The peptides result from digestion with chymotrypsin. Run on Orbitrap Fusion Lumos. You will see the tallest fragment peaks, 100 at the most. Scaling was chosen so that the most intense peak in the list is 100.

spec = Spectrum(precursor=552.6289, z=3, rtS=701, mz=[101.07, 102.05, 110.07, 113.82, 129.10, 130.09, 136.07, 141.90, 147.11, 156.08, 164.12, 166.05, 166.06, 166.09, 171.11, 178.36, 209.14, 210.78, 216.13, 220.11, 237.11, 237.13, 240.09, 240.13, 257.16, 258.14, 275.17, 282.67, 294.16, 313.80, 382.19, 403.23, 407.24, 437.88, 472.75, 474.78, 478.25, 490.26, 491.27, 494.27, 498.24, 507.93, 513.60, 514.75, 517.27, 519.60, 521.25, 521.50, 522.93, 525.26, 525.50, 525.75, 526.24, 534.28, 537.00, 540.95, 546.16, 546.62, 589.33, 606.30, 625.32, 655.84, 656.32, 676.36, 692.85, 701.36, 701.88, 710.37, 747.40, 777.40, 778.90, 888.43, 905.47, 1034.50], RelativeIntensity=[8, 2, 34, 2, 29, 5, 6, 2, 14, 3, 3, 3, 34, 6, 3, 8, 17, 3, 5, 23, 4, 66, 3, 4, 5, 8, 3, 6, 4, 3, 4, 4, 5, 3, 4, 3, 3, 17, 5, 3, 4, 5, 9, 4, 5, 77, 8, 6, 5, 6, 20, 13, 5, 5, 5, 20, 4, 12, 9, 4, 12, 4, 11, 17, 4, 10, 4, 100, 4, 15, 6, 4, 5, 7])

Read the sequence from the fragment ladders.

Converting the precursor at m/z 552.6289 (3+) to neutral mass gives 1654.865 Da.

From the C-terminus, the y series, with water plus one proton (19.018) as its origin:
y1 147.11: +128.09 = K
y2 275.17: +128.06 = Q
y? 403.23: +128.06 = a gap that may be Q, or A + G (this step gives no order)
y? 490.26: +87.03 = S
y? 589.33: +99.07 = V
y? 676.36: +87.03 = S
y? 777.40: +101.04 = T
y? 905.47: +128.07 = Q
y? 1034.50: +129.03 = E
Final y -> MH+: 621.37 = a stretch that the mass alone does not identify

The b-ion series, read from the N-terminus, with a start of 1.007 (one proton):
b2 237.13: +236.12 = a gap that may be H + V (this step gives no order)
b3 294.16: +57.03 = G
b4 407.24: +113.08 = L/I
b5 494.27: +87.03 = S

Given the precursor mass, the b ion at 494.27 and the y ion at 1034.50 break bonds that are 128.11 apart: K

That gives [236.12]GLSKEQTSVS[128.06]QK; these steps do not settle the rest. Mass does not tell L from I, so L stands for either.

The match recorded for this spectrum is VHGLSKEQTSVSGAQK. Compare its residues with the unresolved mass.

VH accounts for the 236.12 gap (calc. 236.127).
GA accounts for the 128.06 gap (calc. 128.059).
The whole peptide comes to 1654.864 Da, against 1654.865 measured.

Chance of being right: 99%
Explained peaks: 147.11 y1, 275.17 y2, 403.23 y4, 490.26 y5, 589.33 y6, 676.36 y7, 777.40 y8, 905.47 y9, 1034.50 y10, 625.32 y12++, 710.37 y14++, 778.90 y15++, 519.60 y15+++, 237.13 b2, 294.16 b3, 407.24 b4, 494.27 b5, 534.28 b10++, 655.84 b13++, 129.10 y1-H2O, 130.09 y1-NH3, 257.16 y2-H2O, 258.14 y2-NH3, 888.43 y9-NH3, 701.36 y14-H2O++, 525.75 b10-NH3++, 209.14 a2, 546.62 precursor-H2O+++, 171.11 int. GL, 216.13 int. SK, 101.07 imm(Q), 102.05 imm(E), 110.07 imm(H)